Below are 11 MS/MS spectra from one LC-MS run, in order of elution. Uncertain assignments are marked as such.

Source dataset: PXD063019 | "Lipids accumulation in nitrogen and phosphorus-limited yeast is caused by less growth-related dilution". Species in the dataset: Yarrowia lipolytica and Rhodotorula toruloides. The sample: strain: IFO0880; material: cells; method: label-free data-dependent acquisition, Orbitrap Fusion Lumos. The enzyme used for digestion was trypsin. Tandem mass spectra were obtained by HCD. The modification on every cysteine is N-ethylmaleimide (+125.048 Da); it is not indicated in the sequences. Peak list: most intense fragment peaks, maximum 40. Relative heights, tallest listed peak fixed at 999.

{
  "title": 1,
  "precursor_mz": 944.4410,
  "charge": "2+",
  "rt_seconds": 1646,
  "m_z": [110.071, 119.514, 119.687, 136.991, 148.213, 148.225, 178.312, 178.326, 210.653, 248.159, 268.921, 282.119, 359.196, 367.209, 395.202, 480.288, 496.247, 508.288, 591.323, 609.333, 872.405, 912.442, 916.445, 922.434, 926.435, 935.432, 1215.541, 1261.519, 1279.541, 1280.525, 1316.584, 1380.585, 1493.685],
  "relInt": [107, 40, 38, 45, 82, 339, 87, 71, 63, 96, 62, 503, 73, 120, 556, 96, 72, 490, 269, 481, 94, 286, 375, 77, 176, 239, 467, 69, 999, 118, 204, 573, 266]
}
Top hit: SGHLLTPGM[Oxidation]QEQTDETK
Confidence: probable, 90%
Precursor mass error: -0.3 ppm
Explained peaks: 110.071: immonium H | 248.159: y2 | 282.119: b3 | 359.196: y3-H2O | 367.209: a4 | 395.202: b4 | 480.288: a5 | 508.288: b5 | 591.323: b6-H2O | 609.333: b6 | 872.405: y15++ | 912.442: precursor-CH4SO++ | 935.432: precursor-H2O++ | 1215.541: y11-CH4SO | 1261.519: y11-H2O | 1279.541: y11 | 1316.584: y12-CH4SO | 1380.585: y12 | 1493.685: y13

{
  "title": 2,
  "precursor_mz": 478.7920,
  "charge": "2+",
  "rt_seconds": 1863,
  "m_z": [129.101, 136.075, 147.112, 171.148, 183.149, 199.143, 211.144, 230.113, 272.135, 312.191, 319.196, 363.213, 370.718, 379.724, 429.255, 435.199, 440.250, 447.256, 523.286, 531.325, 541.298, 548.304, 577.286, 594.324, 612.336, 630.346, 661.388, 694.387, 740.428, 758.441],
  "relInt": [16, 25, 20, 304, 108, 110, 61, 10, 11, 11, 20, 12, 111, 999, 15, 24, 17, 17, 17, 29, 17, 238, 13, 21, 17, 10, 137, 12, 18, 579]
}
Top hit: VVPLTQTAK
Confidence: confident, 99%
Precursor mass error: -0.8 ppm
Explained peaks: 129.101: y1-H2O | 147.112: y1 | 171.148: a2 | 183.149: internal PL-CO | 199.143: b2 | 211.144: internal PL | 230.113: internal TQ | 312.191: internal PLT | 319.196: y3 | 370.718: y7-H2O++ | 379.724: y7++ | 429.255: y8++ | 440.250: internal PLTQ | 447.256: y4 | 541.298: internal PLTQT | 548.304: y5 | 612.336: internal PLTQTA | 661.388: y6 | 740.428: y7-H2O | 758.441: y7

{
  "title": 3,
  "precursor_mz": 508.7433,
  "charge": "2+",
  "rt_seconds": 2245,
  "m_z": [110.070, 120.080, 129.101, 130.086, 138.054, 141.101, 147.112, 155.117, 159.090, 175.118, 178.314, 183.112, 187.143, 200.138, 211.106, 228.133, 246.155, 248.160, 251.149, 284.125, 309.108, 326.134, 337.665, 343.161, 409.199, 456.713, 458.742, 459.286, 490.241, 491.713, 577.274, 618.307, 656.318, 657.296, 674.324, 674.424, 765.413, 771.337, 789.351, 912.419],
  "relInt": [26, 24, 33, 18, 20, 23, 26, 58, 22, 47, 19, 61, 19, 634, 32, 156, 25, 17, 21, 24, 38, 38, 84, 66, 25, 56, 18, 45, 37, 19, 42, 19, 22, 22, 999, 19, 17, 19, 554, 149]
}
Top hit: NIDPSWER
Confidence: confident, 99%
Precursor mass error: -0.3 ppm
Explained peaks: 159.090: immonium W | 175.118: y1 | 200.138: a2 | 211.106: b2-NH3 | 228.133: b2 | 326.134: b3-NH3 | 337.665: y5++ | 343.161: b3 | 490.241: y3 | 577.274: y4 | 656.318: y5-H2O | 657.296: y5-NH3 | 674.324: y5 | 771.337: y6-H2O | 789.351: y6

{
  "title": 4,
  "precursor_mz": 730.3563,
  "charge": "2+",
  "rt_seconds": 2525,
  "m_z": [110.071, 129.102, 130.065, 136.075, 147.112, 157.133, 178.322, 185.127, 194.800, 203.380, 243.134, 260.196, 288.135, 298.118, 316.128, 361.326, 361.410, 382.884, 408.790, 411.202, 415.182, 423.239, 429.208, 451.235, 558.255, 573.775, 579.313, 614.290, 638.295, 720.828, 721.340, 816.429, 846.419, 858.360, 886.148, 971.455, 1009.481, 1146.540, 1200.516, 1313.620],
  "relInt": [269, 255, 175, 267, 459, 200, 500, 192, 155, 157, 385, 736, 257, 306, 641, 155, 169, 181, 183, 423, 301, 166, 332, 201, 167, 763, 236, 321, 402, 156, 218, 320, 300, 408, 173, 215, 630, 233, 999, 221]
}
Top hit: ALEHYEDINDIK
Confidence: confident, 99%
Precursor mass error: -0.7 ppm
Explained peaks: 110.071: immonium H | 129.102: y1-H2O | 136.075: immonium Y | 147.112: y1 | 157.133: a2 | 185.127: b2 | 243.134: internal LE | 260.196: y2 | 573.775: y9++ | 614.290: b5 | 638.295: y10++ | 846.419: y7 | 858.360: b7 | 971.455: b8 | 1009.481: y8 | 1146.540: y9 | 1200.516: b10

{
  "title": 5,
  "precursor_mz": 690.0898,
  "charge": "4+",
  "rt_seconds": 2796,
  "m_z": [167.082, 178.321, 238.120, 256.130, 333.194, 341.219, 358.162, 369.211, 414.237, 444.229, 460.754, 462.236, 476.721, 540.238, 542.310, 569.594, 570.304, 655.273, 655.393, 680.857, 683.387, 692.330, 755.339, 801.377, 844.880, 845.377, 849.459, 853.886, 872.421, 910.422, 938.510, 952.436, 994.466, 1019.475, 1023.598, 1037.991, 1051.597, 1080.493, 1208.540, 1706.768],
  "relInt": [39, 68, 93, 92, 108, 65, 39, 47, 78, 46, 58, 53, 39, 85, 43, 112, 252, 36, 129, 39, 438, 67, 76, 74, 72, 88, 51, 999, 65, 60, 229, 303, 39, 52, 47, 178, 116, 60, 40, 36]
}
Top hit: RPASSAIPSALPGSEQQQPTVDHCR
Confidence: probable, 90%
Precursor mass error: +0.0 ppm
Explained peaks: 238.120: internal PAS-H2O | 256.130: internal PAS | 333.194: b7-H2O++ | 460.754: b10-H2O++ | 476.721: y7++ | 540.238: y3 | 542.310: a6 | 569.594: y14+++ | 570.304: b6 | 655.393: a7 | 683.387: b7 | 692.330: y18+++ | 844.880: y14-H2O++ | 845.377: y14-NH3++ | 849.459: b9-H2O | 853.886: y14++ | 910.422: y15++ | 938.510: b10 | 952.436: y7 | 1023.598: a11 | 1037.991: y18++ | 1051.597: b11 | 1080.493: y8 | 1706.768: y14

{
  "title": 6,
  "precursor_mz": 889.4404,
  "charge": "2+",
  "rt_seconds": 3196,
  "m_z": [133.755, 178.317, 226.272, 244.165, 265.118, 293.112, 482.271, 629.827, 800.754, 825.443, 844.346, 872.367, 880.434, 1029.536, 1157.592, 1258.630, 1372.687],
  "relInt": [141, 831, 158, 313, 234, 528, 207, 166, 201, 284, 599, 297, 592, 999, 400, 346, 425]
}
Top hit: EYLNTQGFTEIHTPK
Confidence: confident, 99%
Precursor mass error: -1.1 ppm
Explained peaks: 244.165: y2 | 265.118: a2 | 293.112: b2 | 482.271: y4 | 629.827: y11++ | 825.443: y7 | 880.434: precursor-H2O++ | 1029.536: y9 | 1157.592: y10 | 1258.630: y11 | 1372.687: y12

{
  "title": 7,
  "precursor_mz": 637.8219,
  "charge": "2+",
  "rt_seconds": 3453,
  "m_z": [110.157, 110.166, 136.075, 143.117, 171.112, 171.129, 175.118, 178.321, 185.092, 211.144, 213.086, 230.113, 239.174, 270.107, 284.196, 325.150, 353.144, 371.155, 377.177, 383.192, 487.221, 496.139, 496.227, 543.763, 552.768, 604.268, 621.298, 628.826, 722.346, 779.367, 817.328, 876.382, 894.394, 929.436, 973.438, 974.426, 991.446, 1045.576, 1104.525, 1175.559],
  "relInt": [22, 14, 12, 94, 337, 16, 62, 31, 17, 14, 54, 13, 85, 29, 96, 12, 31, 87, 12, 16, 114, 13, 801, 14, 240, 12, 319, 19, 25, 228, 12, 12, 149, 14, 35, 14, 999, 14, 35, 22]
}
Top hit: VALPDGTPFSDR
Confidence: confident, 99%
Precursor mass error: -0.8 ppm
Explained peaks: 143.117: a2 | 171.112: b2 | 175.118: y1 | 185.092: internal PD-CO | 211.144: internal LP | 213.086: internal PD | 270.107: internal PDG | 284.196: b3 | 371.155: internal PDGT | 377.177: y3 | 383.192: internal LPDG | 487.221: y9-H2O++ | 496.227: y9++ | 543.763: y10-H2O++ | 552.768: y10++ | 604.268: y5-NH3 | 621.298: y5 | 722.346: y6 | 779.367: y7 | 876.382: y8-H2O | 894.394: y8 | 973.438: y9-H2O | 974.426: y9-NH3 | 991.446: y9 | 1104.525: y10 | 1175.559: y11

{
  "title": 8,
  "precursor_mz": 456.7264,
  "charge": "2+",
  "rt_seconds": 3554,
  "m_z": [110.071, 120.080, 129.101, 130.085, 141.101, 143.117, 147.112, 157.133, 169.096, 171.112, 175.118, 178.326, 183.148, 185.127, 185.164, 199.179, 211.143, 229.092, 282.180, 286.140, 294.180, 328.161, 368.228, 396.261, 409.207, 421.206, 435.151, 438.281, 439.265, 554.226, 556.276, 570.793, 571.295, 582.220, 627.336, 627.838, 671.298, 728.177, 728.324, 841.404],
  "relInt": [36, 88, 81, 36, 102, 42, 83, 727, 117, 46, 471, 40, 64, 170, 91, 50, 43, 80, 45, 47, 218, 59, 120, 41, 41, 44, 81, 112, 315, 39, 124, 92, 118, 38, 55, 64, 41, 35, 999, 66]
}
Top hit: ALGDFDFK
Confidence: likely, 80%
Next best: AIGDFDFK (unlikely, 20%)
Explained peaks under the best match: 120.080: immonium F | 129.101: y1-H2O | 130.085: y1-NH3 | 143.117: internal LG-CO | 147.112: y1 | 157.133: a2 | 171.112: internal LG | 185.127: b2 | 286.140: internal LGD | 294.180: y2 | 409.207: y3 | 421.206: y7++ | 435.151: internal GDFD | 556.276: y4 | 671.298: y5 | 728.324: y6 | 841.404: y7

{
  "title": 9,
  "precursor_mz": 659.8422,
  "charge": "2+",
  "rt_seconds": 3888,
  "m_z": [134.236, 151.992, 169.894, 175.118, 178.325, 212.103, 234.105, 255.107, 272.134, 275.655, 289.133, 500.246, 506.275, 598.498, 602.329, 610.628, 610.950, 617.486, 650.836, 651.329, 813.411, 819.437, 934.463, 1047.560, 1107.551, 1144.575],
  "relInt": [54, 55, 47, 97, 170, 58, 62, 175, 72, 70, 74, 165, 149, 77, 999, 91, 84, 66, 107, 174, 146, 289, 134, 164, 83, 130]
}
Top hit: DRLDAIESIMR
Confidence: confident, 99%
Precursor mass error: -0.9 ppm
Explained peaks: 175.118: y1 | 255.107: b2-NH3 | 272.134: b2 | 289.133: y2-NH3 | 500.246: b4 | 506.275: y4 | 602.329: y10++ | 650.836: precursor-H2O++ | 651.329: precursor-NH3++ | 813.411: b7 | 819.437: y7 | 934.463: y8 | 1144.575: b10

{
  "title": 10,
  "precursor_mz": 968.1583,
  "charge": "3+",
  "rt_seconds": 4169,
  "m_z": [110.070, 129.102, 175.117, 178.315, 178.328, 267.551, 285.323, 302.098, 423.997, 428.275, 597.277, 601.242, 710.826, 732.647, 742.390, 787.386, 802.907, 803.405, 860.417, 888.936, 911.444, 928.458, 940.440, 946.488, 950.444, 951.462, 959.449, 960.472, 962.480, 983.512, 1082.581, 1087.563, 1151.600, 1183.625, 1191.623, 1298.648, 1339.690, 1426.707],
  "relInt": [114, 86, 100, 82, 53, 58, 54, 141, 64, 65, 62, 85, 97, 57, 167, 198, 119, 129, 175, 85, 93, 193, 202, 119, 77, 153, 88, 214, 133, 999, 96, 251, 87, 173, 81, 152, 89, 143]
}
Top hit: GEDEGLKPVVLMAHQDTVPVPAVTEDR
Confidence: probable, 90%
Precursor mass error: -0.4 ppm
Explained peaks: 110.070: immonium H | 175.117: y1 | 302.098: b3 | 601.242: b6 | 787.386: y7 | 802.907: b15++ | 803.405: b15++ M+1 | 860.417: b16++ | 951.462: b18-H2O++ | 960.472: b18++ | 962.480: precursor-NH3+++ | 983.512: y9 | 1082.581: y10 | 1087.563: y20++ | 1151.600: y21++ | 1183.625: y11 | 1298.648: y12 | 1339.690: b13 | 1426.707: y13

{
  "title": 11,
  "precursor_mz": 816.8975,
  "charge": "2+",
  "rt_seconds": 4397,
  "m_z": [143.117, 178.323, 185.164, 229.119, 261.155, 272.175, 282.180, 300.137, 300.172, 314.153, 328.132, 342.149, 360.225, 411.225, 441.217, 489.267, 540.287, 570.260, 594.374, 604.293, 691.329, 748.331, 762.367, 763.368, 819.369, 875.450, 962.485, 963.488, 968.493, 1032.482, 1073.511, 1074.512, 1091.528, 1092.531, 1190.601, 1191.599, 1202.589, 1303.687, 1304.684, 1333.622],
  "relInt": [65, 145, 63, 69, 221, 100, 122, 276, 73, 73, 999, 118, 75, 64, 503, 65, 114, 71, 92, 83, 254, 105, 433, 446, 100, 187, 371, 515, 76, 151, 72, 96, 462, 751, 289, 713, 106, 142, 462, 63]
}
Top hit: WLMGLGGVAPEEM[Oxidation]AR
Confidence: probable, 90%
Precursor mass error: +0.3 ppm
Explained peaks: 272.175: a2 | 300.172: b2 | 748.331: y6 | 819.369: y7 | 1032.482: y10 | 1202.589: y12 | 1333.622: y13
Probable co-eluting peptide: VCIVESIASDEVGGK/2 at m/z 815.90, with 261.155: y3 | 328.132: b2 | 360.225: y4 | 441.217: b3 | 489.267: y5 | 540.287: b4 | 604.293: y6 | 691.329: y7 | 762.367: y8 | 875.450: y9 | 962.485: y10 | 1091.528: y11 | 1190.601: y12 | 1303.687: y13